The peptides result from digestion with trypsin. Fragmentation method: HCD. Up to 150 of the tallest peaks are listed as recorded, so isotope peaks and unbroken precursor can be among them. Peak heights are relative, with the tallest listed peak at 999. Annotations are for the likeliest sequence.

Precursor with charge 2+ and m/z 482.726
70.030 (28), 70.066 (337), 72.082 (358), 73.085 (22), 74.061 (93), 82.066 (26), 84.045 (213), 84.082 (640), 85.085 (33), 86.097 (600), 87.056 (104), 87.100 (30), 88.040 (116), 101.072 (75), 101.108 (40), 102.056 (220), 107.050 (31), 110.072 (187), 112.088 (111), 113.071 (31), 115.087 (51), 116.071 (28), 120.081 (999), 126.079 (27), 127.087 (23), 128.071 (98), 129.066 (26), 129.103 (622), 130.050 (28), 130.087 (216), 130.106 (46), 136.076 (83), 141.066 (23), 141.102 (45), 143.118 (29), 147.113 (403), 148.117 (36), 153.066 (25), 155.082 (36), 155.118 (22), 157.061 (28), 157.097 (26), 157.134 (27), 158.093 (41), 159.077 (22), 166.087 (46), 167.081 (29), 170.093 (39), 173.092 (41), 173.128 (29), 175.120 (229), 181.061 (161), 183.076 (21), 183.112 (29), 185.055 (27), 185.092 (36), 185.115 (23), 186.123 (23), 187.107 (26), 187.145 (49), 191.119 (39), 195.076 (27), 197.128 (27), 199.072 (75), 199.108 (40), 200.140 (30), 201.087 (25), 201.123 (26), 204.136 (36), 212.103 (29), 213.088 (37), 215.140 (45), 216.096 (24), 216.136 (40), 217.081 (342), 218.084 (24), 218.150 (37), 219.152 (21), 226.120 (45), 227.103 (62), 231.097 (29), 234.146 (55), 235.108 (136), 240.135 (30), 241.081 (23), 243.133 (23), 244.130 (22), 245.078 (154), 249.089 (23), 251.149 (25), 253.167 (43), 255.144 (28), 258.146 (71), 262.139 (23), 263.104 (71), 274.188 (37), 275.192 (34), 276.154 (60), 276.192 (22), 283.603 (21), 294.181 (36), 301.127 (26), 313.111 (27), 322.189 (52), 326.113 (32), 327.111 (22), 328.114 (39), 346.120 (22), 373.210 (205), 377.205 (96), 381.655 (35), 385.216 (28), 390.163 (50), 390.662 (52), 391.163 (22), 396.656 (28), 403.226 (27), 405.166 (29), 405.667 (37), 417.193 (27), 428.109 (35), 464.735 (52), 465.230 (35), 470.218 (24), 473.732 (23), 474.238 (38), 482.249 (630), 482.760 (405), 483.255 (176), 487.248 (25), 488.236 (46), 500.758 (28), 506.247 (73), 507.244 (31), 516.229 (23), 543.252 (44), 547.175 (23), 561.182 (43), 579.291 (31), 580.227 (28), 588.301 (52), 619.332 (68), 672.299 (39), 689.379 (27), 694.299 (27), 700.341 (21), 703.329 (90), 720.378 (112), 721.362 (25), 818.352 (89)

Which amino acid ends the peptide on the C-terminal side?
Lysine (K).

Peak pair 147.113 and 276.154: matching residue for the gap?
Measured gap 129.041 versus residue mass 129.043: a match to glutamate (E).

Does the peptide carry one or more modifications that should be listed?
Modifications to report: none.

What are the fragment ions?
147.113,y1 +K
276.154,y2 +E
377.205,y3 +T
506.247,y4 +E
619.332,y5 +L
720.378,y6 +T
245.078,b2 +DE
818.352,b7
129.103,y1-18
130.087,y1-17
258.146,y2-18
488.236,y4-18
328.114,b3-18
88.040,a1
217.081,a2
74.061,T immonium
84.045,E-18 immonium
84.082,K-17 immonium
86.097,L/I immonium
101.108,K immonium
102.056,E immonium
85.085,K-17 immonium+i
87.100,L/I immonium+i
130.106,y1-18+i
148.117,y1+i
218.084,a2+i

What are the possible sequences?
1) DETLETEK, secure

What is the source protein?
Alpha-centractin (ACTR1A, P61163), residues 231 to 238.

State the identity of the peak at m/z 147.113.
What appears at m/z 147.113 is y1, namely the last residue (K), charge 1+.

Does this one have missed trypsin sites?
No missed cleavages.

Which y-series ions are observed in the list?
y1, y2, y3, y4, y5 and y6.